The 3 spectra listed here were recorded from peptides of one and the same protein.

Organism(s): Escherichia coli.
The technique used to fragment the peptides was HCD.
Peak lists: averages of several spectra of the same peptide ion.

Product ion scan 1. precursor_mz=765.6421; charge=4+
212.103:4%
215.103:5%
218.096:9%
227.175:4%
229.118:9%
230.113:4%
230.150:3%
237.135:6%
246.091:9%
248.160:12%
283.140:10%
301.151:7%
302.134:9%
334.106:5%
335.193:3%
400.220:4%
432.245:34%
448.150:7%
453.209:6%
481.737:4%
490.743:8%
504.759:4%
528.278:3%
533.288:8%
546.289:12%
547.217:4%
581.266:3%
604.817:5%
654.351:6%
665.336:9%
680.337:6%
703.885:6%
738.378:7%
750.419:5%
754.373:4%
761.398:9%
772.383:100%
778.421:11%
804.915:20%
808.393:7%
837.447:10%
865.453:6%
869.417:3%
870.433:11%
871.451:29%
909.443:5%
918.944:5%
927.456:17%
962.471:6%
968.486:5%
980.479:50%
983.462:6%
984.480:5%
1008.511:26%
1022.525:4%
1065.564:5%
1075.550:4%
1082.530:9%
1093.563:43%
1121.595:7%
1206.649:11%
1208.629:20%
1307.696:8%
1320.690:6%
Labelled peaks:
y2	248.160
y3	335.193
y4	432.245
y5	546.289
y7	772.383
y8	871.451
y9	1008.511
y9++	504.759
y10	1121.595
y11	1208.629
y11++	604.817
y12	1307.696
y12++	654.351
y13++	703.885
y14++	761.398
y15++	804.915
y16++	870.433
y17++	927.456
b3	301.151
b4	400.220
b5	528.278
b6	665.336
b7	778.421
b8	865.453
b9	980.479
b9++	490.743
b10	1093.563
b11	1206.649
b12	1320.690
y2-H2O	230.150
y7-H2O	754.373
y17-NH3++	918.944
b3-H2O	283.140
b9-H2O	962.471
b9-H2O++	481.737
b10-H2O	1075.550
a7	750.419
a8	837.447
a10	1065.564
internal NP	212.103
internal DV	215.103
internal NM-CO	218.096
internal LL	227.175
internal DL	229.118
internal TQ	230.113
internal HV	237.135
internal NM	246.091
internal SDV	302.134
internal MSD	334.106
internal NMSD	448.150
internal HLSD	453.209
Suggested sequence: ATQVQHLSDLLNMSDVVSLHVPENPSTK
Match probability: 99%

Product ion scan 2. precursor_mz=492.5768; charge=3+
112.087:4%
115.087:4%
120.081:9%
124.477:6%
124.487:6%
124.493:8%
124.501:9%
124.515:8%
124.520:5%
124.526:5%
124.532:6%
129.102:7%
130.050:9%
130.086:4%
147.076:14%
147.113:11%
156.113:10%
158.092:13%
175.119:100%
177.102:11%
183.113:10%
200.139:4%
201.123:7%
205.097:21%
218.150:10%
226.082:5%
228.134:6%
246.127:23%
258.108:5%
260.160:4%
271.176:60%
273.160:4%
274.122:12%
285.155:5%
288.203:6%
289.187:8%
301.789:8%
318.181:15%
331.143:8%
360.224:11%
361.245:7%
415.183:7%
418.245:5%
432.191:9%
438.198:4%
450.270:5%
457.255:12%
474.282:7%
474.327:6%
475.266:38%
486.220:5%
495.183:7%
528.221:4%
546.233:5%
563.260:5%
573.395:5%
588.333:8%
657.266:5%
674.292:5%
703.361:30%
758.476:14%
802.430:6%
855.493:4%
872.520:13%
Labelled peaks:
y1	147.113
y2	218.150
y3	289.187
y4	360.224
y6	588.333
y7	703.361
y8	802.430
b2	274.122
b3	331.143
b4	432.191
b5	546.233
b6	674.292
y1-H2O	129.102
y1-NH3	130.086
y2-H2O	200.139
y2-NH3	201.123
y3-H2O	271.176
b5-H2O	528.221
b6-NH3	657.266
a2	246.127
internal DAA	258.108
internal DLDA	415.183
Suggested sequence: C[+57.0215]IGTNQVDLDAAAK
Match probability: 99%

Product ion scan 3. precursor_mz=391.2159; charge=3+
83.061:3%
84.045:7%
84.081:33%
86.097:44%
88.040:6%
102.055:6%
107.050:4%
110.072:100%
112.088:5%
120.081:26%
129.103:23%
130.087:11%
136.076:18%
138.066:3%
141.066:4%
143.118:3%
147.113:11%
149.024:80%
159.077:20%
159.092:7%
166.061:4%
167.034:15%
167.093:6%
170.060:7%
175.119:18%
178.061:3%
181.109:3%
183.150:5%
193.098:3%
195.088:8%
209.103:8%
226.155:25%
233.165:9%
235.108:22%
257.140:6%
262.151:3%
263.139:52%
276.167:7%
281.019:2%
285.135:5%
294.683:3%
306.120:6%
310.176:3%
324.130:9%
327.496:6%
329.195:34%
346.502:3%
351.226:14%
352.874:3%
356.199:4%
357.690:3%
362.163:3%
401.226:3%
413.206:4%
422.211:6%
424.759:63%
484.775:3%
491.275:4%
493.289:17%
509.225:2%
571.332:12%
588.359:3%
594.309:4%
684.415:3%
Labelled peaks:
y1	175.119
y2	262.151
y5	588.359
y5++	294.683
y6++	351.226
y7++	424.759
y8++	493.289
y8+++	329.195
y9+++	352.874
b3	324.130
y3-NH3	401.226
y5-NH3	571.332
y6-NH3	684.415
y8-NH3++	484.775
b3-H2O	306.120
a1	88.040
a2	159.077
internal AH-CO	181.109
internal AH	209.103
internal HF-CO	257.140
internal HF	285.135
imm L/I	86.097
imm H	110.072
imm R-NH3	112.088
imm F	120.081
Suggested sequence: DAHFIGLRSR
Match probability: 99%

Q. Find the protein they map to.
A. D-3-phosphoglycerate dehydrogenase (serA, P0A9T0).

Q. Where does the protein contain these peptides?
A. DAHFIGLRSR (53-62), CIGTNQVDLDAAAK (83-96), ATQVQHLSDLLNMSDVVSLHVPENPSTK (191-218).

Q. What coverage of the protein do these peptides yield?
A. 52 of 410 residues, which is 13%.